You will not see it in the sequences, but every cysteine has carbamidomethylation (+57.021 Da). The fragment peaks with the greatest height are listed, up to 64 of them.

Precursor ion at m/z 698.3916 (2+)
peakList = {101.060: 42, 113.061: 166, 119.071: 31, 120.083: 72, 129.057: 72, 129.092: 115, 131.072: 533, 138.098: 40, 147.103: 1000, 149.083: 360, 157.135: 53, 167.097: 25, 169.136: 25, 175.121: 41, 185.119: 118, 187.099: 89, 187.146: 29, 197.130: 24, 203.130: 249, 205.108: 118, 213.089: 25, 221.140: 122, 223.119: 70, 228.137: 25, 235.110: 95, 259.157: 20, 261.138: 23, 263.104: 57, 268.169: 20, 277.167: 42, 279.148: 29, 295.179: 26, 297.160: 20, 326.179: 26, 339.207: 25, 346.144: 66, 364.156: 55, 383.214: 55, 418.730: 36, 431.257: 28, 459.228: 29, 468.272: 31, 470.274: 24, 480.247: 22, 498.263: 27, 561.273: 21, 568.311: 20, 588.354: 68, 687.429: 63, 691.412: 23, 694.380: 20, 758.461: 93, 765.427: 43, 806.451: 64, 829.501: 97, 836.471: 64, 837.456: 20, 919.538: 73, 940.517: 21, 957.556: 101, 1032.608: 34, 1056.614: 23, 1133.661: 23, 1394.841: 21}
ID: DFTLLDFINAVK (75%)
Peak labels: 120.083 = imm F | 235.110 = a2 | 263.104 = b2 | 346.144 = b3-H2O | 364.156 = b3 | 431.257 = y4 | 459.228 = b4-H2O | 691.412 = y6 | 806.451 = y7 | 919.538 = y8 | 1032.608 = y9 | 1133.661 = y10

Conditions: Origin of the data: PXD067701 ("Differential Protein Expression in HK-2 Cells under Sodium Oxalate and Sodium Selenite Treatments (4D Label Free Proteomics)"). Species of origin: Homo sapiens. Recorded for this sample: strain: HK-2; material: cells. Enzymatic digestion was performed using trypsin. Mass spectrometer Q Exactive, fragmentation HCD.